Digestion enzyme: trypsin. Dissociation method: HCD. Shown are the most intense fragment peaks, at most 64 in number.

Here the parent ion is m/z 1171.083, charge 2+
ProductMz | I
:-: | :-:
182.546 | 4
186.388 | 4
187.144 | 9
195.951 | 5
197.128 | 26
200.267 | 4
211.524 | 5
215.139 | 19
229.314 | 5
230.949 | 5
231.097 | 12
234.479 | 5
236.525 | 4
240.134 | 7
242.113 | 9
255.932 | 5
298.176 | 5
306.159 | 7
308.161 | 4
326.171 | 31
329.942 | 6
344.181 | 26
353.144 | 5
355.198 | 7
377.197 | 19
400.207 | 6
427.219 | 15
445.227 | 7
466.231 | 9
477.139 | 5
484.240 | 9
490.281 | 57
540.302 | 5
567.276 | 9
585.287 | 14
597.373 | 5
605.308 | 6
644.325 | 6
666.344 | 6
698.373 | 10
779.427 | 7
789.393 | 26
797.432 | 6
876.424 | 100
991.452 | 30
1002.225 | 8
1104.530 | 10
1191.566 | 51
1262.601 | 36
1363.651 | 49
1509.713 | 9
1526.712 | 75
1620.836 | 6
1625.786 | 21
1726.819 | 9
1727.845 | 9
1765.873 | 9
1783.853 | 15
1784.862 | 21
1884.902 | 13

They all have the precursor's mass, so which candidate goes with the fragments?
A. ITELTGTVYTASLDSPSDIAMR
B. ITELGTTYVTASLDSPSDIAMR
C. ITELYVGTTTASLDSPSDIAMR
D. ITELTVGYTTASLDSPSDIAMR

Candidate A. The b and y ions that match come to 18 for A, 16 for B, 14 for C and 15 for D.

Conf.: 99%
Ions assigned: 187.144 (a2) | 197.128 (b2-H2O) | 215.139 (b2) | 231.097 (int. TE) | 306.159 (y2) | 326.171 (b3-H2O) | 344.181 (b3) | 377.197 (y3) | 445.227 (int. TELT) | 484.240 (int. PSDIA) | 490.281 (y4) | 540.302 (b5-H2O) | 605.308 (y5) | 698.373 (b7-H2O) | 789.393 (y7) | 797.432 (b8-H2O) | 876.424 (y8) | 991.452 (y9) | 1104.530 (y10) | 1191.566 (y11) | 1262.601 (y12) | 1363.651 (y13) | 1526.712 (y14) | 1625.786 (y15) | 1726.819 (y16) | 1783.853 (y17) | 1784.862 (y17 isotope) | 1884.902 (y18)